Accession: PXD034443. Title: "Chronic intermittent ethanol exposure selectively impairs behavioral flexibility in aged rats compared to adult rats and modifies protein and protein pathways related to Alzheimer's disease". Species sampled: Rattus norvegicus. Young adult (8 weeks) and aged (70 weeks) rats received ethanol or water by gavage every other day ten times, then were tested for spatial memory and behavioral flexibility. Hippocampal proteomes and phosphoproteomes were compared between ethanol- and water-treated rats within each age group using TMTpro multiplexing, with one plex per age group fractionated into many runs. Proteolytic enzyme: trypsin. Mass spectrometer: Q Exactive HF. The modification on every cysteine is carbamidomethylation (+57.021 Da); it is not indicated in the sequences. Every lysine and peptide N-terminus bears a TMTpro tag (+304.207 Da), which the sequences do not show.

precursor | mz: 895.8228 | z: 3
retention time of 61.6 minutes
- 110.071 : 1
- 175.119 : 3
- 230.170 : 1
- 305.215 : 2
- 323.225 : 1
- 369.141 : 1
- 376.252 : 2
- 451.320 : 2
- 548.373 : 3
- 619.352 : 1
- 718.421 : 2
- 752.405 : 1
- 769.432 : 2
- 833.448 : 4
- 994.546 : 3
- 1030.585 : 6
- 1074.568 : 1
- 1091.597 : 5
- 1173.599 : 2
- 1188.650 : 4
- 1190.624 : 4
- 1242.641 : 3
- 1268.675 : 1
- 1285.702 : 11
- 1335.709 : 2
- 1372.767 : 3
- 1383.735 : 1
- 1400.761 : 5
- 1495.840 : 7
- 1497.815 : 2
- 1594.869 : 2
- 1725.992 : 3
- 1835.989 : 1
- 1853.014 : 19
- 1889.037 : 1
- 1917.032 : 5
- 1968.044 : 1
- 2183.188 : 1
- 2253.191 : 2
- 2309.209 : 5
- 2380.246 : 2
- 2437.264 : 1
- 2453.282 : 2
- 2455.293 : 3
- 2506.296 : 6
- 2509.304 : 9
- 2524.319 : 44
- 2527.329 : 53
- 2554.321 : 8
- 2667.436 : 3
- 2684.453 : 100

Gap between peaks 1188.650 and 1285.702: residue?
The residue matching the gap of 97.052 is proline (P), residue mass 97.053.

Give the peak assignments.
y1 +R = 175.12, y7 = 769.43, y9 +PQ = 994.55, y10 +P = 1091.60, y11 +P = 1188.65, y12 +P = 1285.70, y14 +PL = 1495.84, y17 +NSR = 1853.01, y18 +D = 1968.04, y20 +WV = 2253.19, b1 +A = 376.25, b3 +GW = 619.35, b4 +V = 718.42, b5 +D = 833.45, b8 +NSR = 1190.62, b10 +PL = 1400.76, b11 +P = 1497.82, b12 +P = 1594.87, b15 +PPQ = 1917.03, y7-NH3 = 752.41, y10-NH3 = 1074.57, y12-NH3 = 1268.68, y17-NH3 = 1835.99, b8-NH3 = 1173.60, b10-NH3 = 1383.74, a10 = 1372.77, a15 = 1889.04, whole tag = 305.22

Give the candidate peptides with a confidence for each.
1. AGWVDNSRPLPPPPQPLGAQQR [99%]

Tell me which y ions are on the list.
y1, y7, y9, y10, y11, y12, y14, y17, y18 and y20.

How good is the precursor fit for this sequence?
The error is -0.2 ppm, given a calculated m/z of 895.8230.

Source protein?
non-specific serine/threonine protein kinase (Lmtk3, F1LSB5), residues 1135 to 1156; number of other genes with the same peptide: 1.

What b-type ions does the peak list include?
b1, b3, b4, b5, b8, b10, b11, b12 and b15.